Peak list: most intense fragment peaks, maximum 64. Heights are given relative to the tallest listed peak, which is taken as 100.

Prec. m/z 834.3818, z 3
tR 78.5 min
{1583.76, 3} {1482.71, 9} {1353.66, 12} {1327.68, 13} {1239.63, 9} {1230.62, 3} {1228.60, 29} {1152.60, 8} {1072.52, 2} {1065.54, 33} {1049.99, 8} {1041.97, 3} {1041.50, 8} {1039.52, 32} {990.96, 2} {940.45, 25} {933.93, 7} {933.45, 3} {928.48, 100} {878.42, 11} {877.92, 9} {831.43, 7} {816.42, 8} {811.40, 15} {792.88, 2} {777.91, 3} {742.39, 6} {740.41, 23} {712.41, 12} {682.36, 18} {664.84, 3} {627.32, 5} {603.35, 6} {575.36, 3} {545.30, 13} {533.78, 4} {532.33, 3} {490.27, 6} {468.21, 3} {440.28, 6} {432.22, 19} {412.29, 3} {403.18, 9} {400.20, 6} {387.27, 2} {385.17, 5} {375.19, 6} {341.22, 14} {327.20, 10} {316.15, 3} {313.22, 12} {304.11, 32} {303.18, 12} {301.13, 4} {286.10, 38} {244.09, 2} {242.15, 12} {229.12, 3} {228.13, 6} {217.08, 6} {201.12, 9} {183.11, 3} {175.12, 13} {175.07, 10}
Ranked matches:
1) SSEVTDQGNTENSIVEEHIEQR, 0.99
Chemical formula: C100H161N31O44; Precursor mass error: -3.1 ppm; Share of listed intensity explained: 46%; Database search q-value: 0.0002; Source protein: Sensitive to high expression protein 9, mitochondrial (SHE9, Q04172); Position in protein: 356-377; Taxon: Saccharomyces cerevisiae; Neutral mass: 2500.124 Da; Residues the ladder does not order: T5-Q7, G8-N9
Annotation:
  175.07 b2
  175.12 y1
  183.11 int VT-H2O
  201.12 int VT
  217.08 int SE
  229.12 int EV
  244.09 int DQ
  286.10 b3-H2O
  303.18 y2
  304.11 b3
  316.15 int SEV
  385.17 b4-H2O
  403.18 b4
  432.22 y3
  545.30 y4
  682.36 y5
  811.40 y6
  877.92 y15++
  933.45 y16-NH3++
  940.45 y7
  990.96 y17-NH3++
  1039.52 y8
  1049.99 y18++
  1152.60 y9
  1239.63 y10
  1353.66 y11
  1482.71 y12
  1583.76 y13

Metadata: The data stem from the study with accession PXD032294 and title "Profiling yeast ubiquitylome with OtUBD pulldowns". The biological material was derived from Saccharomyces cerevisiae. Recorded for this sample: material: whole cell lysate, affinity pulldown eluate; medium: YPD; time: mid-exponential phase. enzyme=trypsin. Analysis was carried out on Q Exactive.